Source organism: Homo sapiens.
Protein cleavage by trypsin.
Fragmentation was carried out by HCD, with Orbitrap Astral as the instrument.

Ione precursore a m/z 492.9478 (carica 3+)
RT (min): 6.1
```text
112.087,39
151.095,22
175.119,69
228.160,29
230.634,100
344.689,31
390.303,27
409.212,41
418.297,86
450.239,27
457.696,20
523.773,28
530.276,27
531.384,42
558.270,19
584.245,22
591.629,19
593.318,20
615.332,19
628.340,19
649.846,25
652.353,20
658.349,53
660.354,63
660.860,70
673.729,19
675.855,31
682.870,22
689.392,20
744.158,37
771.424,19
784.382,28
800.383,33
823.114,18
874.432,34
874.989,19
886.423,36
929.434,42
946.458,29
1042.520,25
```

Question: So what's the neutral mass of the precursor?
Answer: 1475.822 Da = 3 × (m/z − 1.00728).

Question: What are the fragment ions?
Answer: 112.09 -> imm R-NH3 | 175.12 -> y1 | 230.63 -> y3^2+ | 344.69 -> y5^2+ | 390.30 -> a1 | 409.21 -> y6^2+ | 418.30 -> b1 | 530.28 -> y8^2+ | 531.38 -> b2 | 558.27 -> y4-NH3 | 800.38 -> y6-NH3 | 929.43 -> y7-NH3 | 946.46 -> y7 | 1042.52 -> y8-NH3

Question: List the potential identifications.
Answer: [TMTpro]-LLEELDRER (firm)

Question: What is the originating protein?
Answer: Adenomatous polyposis coli protein 2 (APC2, O95996), residues 130 to 138.

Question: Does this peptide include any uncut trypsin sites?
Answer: Number missed: 1, directly after R7.